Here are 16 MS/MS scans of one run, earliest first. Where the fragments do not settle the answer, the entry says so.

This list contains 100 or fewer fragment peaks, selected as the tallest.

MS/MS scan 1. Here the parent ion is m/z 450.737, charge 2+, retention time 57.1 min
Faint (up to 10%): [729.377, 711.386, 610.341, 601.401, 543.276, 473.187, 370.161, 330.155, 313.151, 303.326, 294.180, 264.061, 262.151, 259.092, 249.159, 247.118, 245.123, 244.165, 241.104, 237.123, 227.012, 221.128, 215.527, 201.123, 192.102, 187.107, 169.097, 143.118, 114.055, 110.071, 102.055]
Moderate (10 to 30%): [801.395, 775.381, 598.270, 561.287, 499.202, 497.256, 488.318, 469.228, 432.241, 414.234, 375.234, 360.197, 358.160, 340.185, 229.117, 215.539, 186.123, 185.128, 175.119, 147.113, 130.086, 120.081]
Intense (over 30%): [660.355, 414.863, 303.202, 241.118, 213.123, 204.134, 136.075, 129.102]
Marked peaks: 147.11 y1 +K; 204.13 y2 +G; 303.20 y3 +V; 432.24 y4 +E; 561.29 y5 +E; 660.36 y6 +V; 775.38 y7 +D; 241.12 b2 +(+26.02)-VD; 340.19 b3 +V; 469.23 b4 +E; 598.27 b5 +E; 129.10 y1-18; 130.09 y1-17; 186.12 y2-18; 187.11 y2-17; 414.23 y4-18; 543.28 y5-18; 213.12 a2; 201.12 VE-28 internal; 229.12 VE internal; 259.09 EE internal; 358.16 VEE internal; 473.19 DVEE internal; 102.06 immonium E
Possible peptides:
* (+26.02)-VDVEEVGK, probability 0.90
Calculated mass: 899.4600 Da
Intensity explained: 62%
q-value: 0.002
Order taken from the database: none

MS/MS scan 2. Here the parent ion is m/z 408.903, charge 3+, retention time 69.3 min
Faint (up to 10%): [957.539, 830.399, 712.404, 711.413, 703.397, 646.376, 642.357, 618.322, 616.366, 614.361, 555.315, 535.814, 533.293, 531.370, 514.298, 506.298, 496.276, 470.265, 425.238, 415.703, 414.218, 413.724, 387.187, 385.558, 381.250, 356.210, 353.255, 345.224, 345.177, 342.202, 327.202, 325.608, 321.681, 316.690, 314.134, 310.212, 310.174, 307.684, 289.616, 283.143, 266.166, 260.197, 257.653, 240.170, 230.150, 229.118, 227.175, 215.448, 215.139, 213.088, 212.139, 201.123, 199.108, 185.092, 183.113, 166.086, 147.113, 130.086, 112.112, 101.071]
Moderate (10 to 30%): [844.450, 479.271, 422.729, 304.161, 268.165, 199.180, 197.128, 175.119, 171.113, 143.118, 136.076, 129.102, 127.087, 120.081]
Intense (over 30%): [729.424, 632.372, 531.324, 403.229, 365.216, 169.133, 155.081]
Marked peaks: 175.12 y1 +R; 304.16 y2 +E; 403.23 y3 +V; 531.32 y4 +K; 266.17 y4^2+; 632.37 y5 +T; 316.69 y5^2+; 729.42 y6 +P; 365.22 y6^2+; 844.45 y7 +D; 422.73 y7^2+; 957.54 y8 +I; 479.27 y8^2+; 535.81 y9^2+ +I; 155.08 b2 +(+26.02)-AG; 268.17 b3 +I; 381.25 b4 +I; 496.28 b5 +D; 514.30 y4-17; 257.65 y4-17^2+; 614.36 y5-18; 307.68 y5-18^2+; 711.41 y6-18; 712.40 y6-17; 356.21 y6-18^2+; 413.72 y7-18^2+; 414.22 y7-17^2+; 470.27 y8-18^2+; 555.32 y10-18^2+; 127.09 a2; 240.17 a3; 353.26 a4; 143.12 GI-28 internal; 171.11 GI internal; 185.09 DP-28 internal; 199.11 PT internal; 199.18 II-28 internal; 201.12 ID-28 internal; 212.14 TK-18 internal; 213.09 DP internal; 227.18 II internal; 229.12 ID internal; 230.15 TK internal; 314.13 DPT internal; 327.20 PTK internal; 342.20 IID internal
Possible peptides:
* (+26.02)-AGIIDPTKVER, probability 0.90
Calculated mass: 1223.6874 Da
Intensity explained: 72%
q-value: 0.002
Order taken from the database: A1-G2

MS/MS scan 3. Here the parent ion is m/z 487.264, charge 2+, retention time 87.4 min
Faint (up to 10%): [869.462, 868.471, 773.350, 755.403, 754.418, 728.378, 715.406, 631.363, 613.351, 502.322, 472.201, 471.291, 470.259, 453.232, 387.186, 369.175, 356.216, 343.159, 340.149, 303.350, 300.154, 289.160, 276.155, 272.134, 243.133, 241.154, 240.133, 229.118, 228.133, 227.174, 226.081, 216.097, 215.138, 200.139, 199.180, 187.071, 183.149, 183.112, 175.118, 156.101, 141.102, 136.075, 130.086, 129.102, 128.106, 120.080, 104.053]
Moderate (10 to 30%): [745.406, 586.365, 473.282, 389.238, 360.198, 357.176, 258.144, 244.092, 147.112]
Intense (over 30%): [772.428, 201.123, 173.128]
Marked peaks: 147.11 y1 +K; 276.16 y2 +E; 389.24 y3 +I; 502.32 y4 +L; 631.36 y5 +E; 745.41 y6 +N; 229.12 b2 +(+26.02)-TT; 343.16 b3 +N; 472.20 b4 +E; 129.10 y1-18; 130.09 y1-17; 258.14 y2-18; 613.35 y5-18; 728.38 y6-17; 201.12 a2; 199.18 LI-28 internal; 215.14 EL-28 internal; 216.10 TN internal; 226.08 NE-18 internal; 227.17 LI internal; 243.13 EL internal; 244.09 NE internal; 356.22 ELI internal; 357.18 NEL internal; 470.26 NELI internal
Possible peptides:
* (+26.02)-TTNELIEK, probability 0.85
Calculated mass: 972.5128 Da
Intensity explained: 51%
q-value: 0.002
Order taken from the database: T1-T2

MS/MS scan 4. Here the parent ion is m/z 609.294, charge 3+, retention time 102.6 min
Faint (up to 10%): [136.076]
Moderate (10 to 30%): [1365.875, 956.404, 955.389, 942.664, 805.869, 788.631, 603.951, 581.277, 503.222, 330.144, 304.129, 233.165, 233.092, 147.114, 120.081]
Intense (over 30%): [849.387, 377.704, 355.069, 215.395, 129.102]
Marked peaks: -
Possible peptides: none found

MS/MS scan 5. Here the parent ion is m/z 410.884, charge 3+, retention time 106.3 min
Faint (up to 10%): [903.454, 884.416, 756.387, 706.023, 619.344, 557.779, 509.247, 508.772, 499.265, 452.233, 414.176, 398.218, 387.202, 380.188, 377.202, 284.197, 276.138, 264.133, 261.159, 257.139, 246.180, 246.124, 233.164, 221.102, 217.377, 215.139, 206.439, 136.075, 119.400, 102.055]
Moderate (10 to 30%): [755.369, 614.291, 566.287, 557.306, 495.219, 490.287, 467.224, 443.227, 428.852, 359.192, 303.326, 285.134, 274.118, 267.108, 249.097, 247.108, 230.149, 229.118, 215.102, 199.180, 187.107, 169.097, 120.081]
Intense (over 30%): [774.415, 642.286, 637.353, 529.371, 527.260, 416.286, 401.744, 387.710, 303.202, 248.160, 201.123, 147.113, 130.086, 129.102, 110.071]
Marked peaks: -
Possible peptides: not identified

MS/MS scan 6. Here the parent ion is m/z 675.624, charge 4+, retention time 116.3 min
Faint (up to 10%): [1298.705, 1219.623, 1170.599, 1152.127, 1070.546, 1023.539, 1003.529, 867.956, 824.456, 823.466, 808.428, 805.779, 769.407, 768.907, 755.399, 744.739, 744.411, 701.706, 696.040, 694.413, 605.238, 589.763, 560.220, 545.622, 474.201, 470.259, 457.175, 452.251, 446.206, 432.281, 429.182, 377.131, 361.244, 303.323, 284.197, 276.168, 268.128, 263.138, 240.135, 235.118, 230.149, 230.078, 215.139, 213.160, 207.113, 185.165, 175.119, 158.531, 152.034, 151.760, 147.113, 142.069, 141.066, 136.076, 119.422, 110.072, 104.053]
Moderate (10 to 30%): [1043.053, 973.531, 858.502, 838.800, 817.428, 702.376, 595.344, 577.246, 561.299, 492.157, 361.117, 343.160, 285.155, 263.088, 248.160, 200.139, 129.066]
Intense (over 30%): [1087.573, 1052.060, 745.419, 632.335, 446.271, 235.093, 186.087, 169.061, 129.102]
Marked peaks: -
Possible peptides: not identified

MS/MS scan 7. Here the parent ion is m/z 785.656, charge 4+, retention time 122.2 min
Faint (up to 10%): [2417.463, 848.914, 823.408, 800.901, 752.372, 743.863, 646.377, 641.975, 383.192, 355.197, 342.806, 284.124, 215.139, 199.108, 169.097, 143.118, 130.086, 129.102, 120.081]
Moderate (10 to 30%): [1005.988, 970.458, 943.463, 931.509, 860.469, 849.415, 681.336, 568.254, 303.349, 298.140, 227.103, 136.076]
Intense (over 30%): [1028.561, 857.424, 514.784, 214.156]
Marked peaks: 646.38 y5; 860.47 y7 +DV; 931.51 y8 +A; 1028.56 y9 +P; 514.78 y9^2+; 568.25 b5; 681.34 b6 +I; 752.37 b7 +A; 823.41 b8 +A; 743.86 b13^2+; 857.42 b15^2+ +LN; 1005.99 b18^2+ +PEA; 129.10 y1-18; 130.09 y1-17; 848.91 b15-17^2+; 169.10 PA internal; 199.11 PE-28 internal; 227.10 PE internal; 284.12 PAD internal; 298.14 PEA internal; 383.19 VPAD internal; 136.08 immonium Y; 849.42 b15-17^2+ isotope
Possible peptides:
* DIAMHIAAM(+15.99)KPQYLNPEAVPADVIEKEK isolated at M+2, probability 0.90
Calculated mass: 3136.5937 Da
Intensity explained: 74%
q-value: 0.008
Order taken from the database: D1-H5, M9-Y13, L14-N15, P16-A18, D22-V23, I24-K28

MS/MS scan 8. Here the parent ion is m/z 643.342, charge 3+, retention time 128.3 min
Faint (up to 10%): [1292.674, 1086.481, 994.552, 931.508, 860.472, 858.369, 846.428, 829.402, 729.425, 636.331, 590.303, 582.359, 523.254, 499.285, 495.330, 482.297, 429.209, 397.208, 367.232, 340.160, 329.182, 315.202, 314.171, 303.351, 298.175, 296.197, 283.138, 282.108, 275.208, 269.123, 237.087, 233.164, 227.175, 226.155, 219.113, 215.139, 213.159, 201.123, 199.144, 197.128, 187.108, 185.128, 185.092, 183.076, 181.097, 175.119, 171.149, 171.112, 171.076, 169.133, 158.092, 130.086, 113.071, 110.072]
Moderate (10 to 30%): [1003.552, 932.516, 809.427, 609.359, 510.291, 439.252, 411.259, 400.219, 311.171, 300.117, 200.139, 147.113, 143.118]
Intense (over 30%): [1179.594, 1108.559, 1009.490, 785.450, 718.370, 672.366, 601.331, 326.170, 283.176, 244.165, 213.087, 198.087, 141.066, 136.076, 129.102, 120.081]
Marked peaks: 147.11 y1 +K; 275.21 y2 +K; 718.37 y7; 846.43 y8 +Q; 1009.49 y9 +Y; 1108.56 y10 +V; 1179.59 y11 +A; 590.30 y11^2+; 1292.67 y12 +I; 809.43 y15^2+ +PDL; 141.07 b2 +(+26.02)-GG; 198.09 b3 +G; 311.17 b4 +I; 523.25 b6 +PD; 636.33 b7 +L; 129.10 y1-18; 130.09 y1-17; 829.40 y8-17; 113.07 a2; 283.18 a4; 326.17 IPD internal; 329.18 EAK internal; 439.25 IPDL internal; 510.29 PDLIA internal; 609.36 PDLIAV internal; 136.08 immonium Y
Possible peptides:
* (+26.02)-GGGIPDLIAVYQGGEEAKK, probability 0.85
Calculated mass: 1927.0051 Da
Intensity explained: 48%
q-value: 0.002
Order taken from the database: G1-G2, P5-D6, G13-A17

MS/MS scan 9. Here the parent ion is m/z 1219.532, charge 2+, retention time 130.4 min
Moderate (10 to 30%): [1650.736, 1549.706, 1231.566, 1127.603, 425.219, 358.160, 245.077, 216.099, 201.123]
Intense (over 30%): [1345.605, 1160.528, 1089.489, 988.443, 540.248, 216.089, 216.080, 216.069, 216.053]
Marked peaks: 425.22 y3 +MFK; 540.25 y4 +D; 988.44 y8; 1089.49 y9 +T; 1160.53 y10 +A; 1231.57 y11 +A; 1345.61 y12 +N; 1549.71 y14 +GF; 1650.74 y15 +T; 358.16 b3 +VEE; 201.12 a2; 216.10 NT internal; 245.08 DE internal
Possible peptides:
* VEEADENTGFNAATGEYVDMFK isolated at M+1, probability 0.90
Calculated mass: 2436.0427 Da
Intensity explained: 63%
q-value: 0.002
Order taken from the database: V1-E3, A4-N7, G9-F10, G15-V18, M20-K22

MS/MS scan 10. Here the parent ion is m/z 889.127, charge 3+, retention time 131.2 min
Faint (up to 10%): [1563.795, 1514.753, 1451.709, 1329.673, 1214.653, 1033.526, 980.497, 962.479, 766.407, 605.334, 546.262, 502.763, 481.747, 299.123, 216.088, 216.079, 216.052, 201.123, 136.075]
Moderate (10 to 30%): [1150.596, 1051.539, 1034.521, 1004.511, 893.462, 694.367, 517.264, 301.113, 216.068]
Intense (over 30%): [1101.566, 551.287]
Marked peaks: 546.26 y5; 1004.51 y9; 502.76 y9^2+; 1101.57 y10 +P; 551.29 y10^2+; 1214.65 y11 +I; 1329.67 y12 +D; 893.46 y17^2+; 694.37 b7; 1563.80 b17; 1033.53 y21-18^2+; 1051.54 b22-17^2+; 301.11 EGN internal
Possible peptides:
* IGAHAMIGGASAVAQDIPPFTIAEGNR isolated at M+1, probability 0.90
Calculated mass: 2663.3490 Da
Intensity explained: 69%
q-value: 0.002
Order taken from the database: I1-I7, G8-A10, S11-Q15, P19-I22, A23-R27

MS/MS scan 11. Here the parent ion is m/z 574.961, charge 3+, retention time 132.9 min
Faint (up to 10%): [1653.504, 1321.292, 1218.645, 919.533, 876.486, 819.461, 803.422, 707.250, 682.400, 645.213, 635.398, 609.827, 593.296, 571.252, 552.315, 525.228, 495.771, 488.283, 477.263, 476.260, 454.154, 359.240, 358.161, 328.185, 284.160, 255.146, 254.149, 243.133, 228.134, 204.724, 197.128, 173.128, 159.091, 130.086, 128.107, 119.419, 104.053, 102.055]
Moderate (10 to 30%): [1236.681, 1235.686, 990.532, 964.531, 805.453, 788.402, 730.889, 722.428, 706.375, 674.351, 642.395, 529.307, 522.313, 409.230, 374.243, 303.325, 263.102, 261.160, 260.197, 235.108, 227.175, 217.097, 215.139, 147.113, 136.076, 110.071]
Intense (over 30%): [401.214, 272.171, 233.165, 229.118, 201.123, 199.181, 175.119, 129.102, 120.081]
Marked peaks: -
Possible peptides: no peptide assigned

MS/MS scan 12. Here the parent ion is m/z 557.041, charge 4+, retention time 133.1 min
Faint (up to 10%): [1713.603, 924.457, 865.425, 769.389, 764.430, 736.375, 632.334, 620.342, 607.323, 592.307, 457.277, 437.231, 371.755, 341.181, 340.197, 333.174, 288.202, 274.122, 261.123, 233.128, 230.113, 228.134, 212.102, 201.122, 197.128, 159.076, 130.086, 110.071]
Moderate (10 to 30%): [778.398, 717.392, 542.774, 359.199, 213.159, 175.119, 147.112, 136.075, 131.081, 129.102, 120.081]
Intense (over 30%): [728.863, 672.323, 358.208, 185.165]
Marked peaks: 147.11 y1 +K; 131.08 y2^2+ +N; 358.21 y3 +P; 457.28 y4 +V; 620.34 y5 +Y; 717.39 y6 +P; 359.20 y6^2+; 159.08 b2 +SA; 230.11 b3 +A; 129.10 y1-18; 130.09 y1-17; 340.20 y3-18; 341.18 y3-17; 212.10 b3-18; 437.23 IWH internal; 110.07 immonium H; 136.08 immonium Y
Possible peptides:
* SAANSVIWHIGEEIPYVPNK isolated at M+1, probability 0.90
Calculated mass: 2223.1324 Da
Intensity explained: 36%
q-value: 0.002
Order taken from the database: S1-A2, N4-I14

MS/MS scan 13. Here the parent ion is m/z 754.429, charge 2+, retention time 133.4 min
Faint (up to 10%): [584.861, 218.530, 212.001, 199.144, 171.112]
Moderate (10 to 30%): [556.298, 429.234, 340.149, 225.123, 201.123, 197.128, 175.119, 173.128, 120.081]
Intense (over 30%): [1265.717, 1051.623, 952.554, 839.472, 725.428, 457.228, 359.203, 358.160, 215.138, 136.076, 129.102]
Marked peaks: 175.12 y1 +R; 359.20 y3 +PS; 725.43 y7; 839.47 y8 +N; 952.55 y9 +L; 1051.62 y10 +V; 1265.72 y12 +DV; 358.16 b3 +(+42.01)-TVD; 457.23 b4 +V; 556.30 b5 +V; 225.12 b2-18; 340.15 b3-18; 215.14 a2; 429.23 a4; 171.11 LG internal; 197.13 VP internal; 199.14 VV internal
Possible peptides:
* (+42.01)-TVDVVLNPLGVPSR, probability 0.85
Calculated mass: 1506.8406 Da
Intensity explained: 84%
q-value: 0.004
Order taken from the database: T1-V2, P8-V11, P12-S13

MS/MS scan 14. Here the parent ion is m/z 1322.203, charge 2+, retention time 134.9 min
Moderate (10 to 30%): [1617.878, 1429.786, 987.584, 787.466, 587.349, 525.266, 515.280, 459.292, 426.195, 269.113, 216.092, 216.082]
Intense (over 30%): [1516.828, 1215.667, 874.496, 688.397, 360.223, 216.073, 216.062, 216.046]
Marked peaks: 360.22 y3 +NVK; 459.29 y4 +V; 587.35 y5 +Q; 688.40 y6 +T; 787.47 y7 +V; 874.50 y8 +S; 987.58 y9 +I; 1215.67 y11 +NN; 1429.79 y13 +TI; 1516.83 y14 +S; 426.20 b5-18; 525.27 b6-18
Possible peptides:
* ADIGSVQN(+0.98)QLVSTINNISVTQVNVK isolated at M+1, probability 0.60
* ADIGSVQNQ(+0.98)LVSTINNISVTQVNVK isolated at M+1, probability 0.15
* ADIGSVQ(+0.98)NQLVSTINNISVTQVNVK isolated at M+1, probability 0.10

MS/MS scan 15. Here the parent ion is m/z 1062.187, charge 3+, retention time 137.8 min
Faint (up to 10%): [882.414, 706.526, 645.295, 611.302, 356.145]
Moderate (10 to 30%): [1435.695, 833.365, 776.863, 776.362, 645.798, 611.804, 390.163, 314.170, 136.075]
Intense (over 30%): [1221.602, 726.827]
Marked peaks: 1221.60 y11; 611.30 y11^2+; 1435.70 y13 +DV; 645.30 b11^2+; 726.83 b12^2+ +Y; 776.36 b13^2+ +V; 882.41 b8-18; 314.17 VVD internal; 356.15 PEE internal; 390.16 EPY internal; 136.08 immonium Y; 611.80 y11^2+ isotope; 645.80 b11^2+ isotope
Possible peptides:
* EEN(+0.98)GVKLEPYEYVVVDVPEEYSGAVIEK, probability 0.50

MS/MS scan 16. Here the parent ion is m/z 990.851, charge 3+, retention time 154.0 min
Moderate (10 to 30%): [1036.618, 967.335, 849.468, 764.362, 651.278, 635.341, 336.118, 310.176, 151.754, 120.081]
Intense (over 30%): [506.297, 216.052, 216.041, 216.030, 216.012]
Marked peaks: 310.18 y2 +YK; 506.30 y4 +PV; 635.34 y5 +E; 849.47 y7 +TI; 336.12 b3 +N(+0.98)GY; 651.28 b6 +LMA; 764.36 b7 +I
Possible peptides:
* N(+0.98)GYLMAIAPTSSISILTGTTQTIEPVYK, probability 0.85
Calculated mass: 2969.5307 Da
Intensity explained: 36%
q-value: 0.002
Order taken from the database: N1-Y3, L4-A6, A8-Q21, T22-I23, P25-V26, Y27-K28

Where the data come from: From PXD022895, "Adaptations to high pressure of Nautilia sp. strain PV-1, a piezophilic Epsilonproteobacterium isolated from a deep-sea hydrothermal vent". The analysed material came from Nautilia sp. PV-1. Conditions of this sample: strain: PV-1; material: cells; genome: NZ_CP026530. Protease used: trypsin. Spectrometer: Q Exactive HF.